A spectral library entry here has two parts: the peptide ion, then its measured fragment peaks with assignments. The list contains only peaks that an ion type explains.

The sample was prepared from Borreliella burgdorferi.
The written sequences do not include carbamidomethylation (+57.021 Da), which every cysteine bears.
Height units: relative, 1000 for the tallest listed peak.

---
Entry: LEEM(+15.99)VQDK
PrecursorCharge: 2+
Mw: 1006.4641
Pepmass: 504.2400
MZ: [894.390, 876.380, 830.392, 765.347, 747.334, 701.348, 636.305, 572.306, 489.268, 390.199, 373.173, 372.187, 277.086, 262.140, 259.075, 243.134, 215.139, 147.113, 130.087, 129.102, 102.055, 101.071, 86.097, 84.081, 84.045]
h: [312, 69, 233, 500, 70, 323, 118, 54, 168, 134, 119, 73, 49, 129, 63, 258, 599, 175, 81, 356, 117, 64, 1000, 191, 89]
label: ["y7", "y7-H2O", "y7-CH4SO", "y6", "y6-H2O", "y6-CH4SO", "y5", "y5-CH4SO", "y4", "y3", "y3-NH3", "y3-H2O", "internal EM(+15.99)", "y2", "internal EM(+15.99)-H2O", "b2", "a2", "y1", "y1-NH3", "y1-H2O", "imm(E)", "imm(Q)", "imm(L/I)", "imm(K-NH3)", "imm(E-H2O)"]
Reliability: secure, 99%